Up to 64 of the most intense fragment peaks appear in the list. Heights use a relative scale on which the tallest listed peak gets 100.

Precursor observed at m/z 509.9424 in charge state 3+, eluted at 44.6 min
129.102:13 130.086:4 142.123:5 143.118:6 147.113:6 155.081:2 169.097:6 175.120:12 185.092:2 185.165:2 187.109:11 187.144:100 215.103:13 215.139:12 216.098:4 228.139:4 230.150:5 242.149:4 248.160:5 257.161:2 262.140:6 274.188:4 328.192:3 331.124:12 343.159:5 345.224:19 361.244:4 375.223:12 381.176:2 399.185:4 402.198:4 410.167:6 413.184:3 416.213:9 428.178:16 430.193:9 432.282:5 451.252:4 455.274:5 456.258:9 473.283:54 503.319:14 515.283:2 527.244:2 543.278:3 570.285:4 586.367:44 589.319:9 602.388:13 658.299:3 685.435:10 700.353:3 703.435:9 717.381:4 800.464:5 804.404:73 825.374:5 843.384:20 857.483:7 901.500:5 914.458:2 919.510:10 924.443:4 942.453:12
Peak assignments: 175.12 y1 | 216.10 internal GTG | 230.15 b2 | 257.16 y2-NH3 | 274.19 y2 | 331.12 internal GTGD | 345.22 y3 | 399.19 b4-NH3 | 416.21 b4 | 428.18 internal PGTGD | 455.27 y4-H2O | 456.26 y4-NH3 | 473.28 y4 | 527.24 internal PGTGDV | 570.29 b6 | 586.37 y5 | 685.44 y6 | 800.46 y7 | 825.37 b9-H2O | 843.38 b9 | 857.48 y8 | 914.46 a10 | 924.44 b10-H2O | 942.45 b10
Putative peptide: TKGEPGTGDVIQAVR
Est. probability: 0.98
Not ruled out: none found
Formula: C64H110N20O23
Monoisotopic mass: 1526.8053 Da
Mass error: +0.1 ppm
Share of listed intensity explained: 40%
Protein: Pyridoxal 5'-phosphate synthase subunit PdxS (pdxS, D8DSV8)
Position in protein: 146-160
Organism: Segatella baroniae
Observed mass: 1526.805 Da
Probably co-isolated: VDTTVAALTK, charge 2, m/z 509.79; its peaks: 147.11 y1 | 215.10 b2 | 248.16 y2 | 361.24 y3 | 432.28 y4 | 503.32 y5 | 602.39 y6 | 703.44 y7 | 919.51 y9

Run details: Sample: Segatella baroniae B14. Sample details: strain: B14; material: cells; medium: M2-B. Digestion of the proteins employed trypsin. The instrument was Q Exactive HF, and the fragmentation method was HCD.